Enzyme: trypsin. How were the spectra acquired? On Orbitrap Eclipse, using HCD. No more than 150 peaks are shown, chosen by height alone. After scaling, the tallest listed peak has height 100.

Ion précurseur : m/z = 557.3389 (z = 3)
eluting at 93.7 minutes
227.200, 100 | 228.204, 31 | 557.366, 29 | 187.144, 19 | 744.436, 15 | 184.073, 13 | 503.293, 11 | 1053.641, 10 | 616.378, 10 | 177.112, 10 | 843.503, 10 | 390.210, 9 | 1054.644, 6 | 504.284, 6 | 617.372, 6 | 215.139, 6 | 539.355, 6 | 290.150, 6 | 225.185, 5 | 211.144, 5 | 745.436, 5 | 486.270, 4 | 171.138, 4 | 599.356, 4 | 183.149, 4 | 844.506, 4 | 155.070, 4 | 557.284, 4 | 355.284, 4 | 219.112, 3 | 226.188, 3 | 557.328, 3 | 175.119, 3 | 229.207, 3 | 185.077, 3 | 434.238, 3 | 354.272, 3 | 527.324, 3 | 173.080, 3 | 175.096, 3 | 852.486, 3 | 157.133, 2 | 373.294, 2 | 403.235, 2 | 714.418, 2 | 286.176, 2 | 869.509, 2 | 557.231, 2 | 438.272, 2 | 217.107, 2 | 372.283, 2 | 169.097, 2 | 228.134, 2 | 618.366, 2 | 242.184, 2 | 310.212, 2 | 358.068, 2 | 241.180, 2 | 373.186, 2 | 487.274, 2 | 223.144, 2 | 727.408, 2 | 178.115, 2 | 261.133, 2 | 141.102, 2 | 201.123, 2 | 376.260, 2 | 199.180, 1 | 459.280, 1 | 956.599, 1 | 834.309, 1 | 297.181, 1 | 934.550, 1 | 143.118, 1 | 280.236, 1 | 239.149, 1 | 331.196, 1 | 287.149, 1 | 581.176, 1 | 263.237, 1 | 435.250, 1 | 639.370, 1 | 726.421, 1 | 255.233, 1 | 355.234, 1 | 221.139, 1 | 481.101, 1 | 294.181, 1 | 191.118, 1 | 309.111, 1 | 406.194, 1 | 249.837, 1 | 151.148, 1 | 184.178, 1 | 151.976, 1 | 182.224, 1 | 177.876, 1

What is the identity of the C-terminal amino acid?
Arginine [R].

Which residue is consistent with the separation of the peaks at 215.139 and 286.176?
gap=71.037; residue=alanine (A); residue mass=71.037

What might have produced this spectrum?
#1 TLAFAIPIVQLLSQR 99%

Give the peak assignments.
y1	175.12
a2	187.14
b2	215.14
b3	286.18
internal-AFA	290.15
internal-PIV	310.21
internal-QLL	355.23
y3-NH3	373.19
y3	390.21
internal-LAFA	403.24
internal-PIVQ	438.27
b5-H2O	486.27
b5-H2O 13C	487.27
y4	503.29
b5	504.28
y9^2	527.32
b6-H2O	599.36
y5	616.38
b7	714.42
y6-H2O	726.42
y6-NH3	727.41
y6	744.44
y6 13C	745.44
y7	843.50
y7 13C	844.51
y9	1053.64
y9 13C	1054.64

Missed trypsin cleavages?
None.

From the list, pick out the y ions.
y1, y3, y4, y5, y6, y7 and y9.

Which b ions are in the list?
b2, b3, b5 and b7.

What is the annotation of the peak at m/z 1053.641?
It is y9 at m/z 1053.641: the last 9 residues (PIVQLLSQR), charge 1+.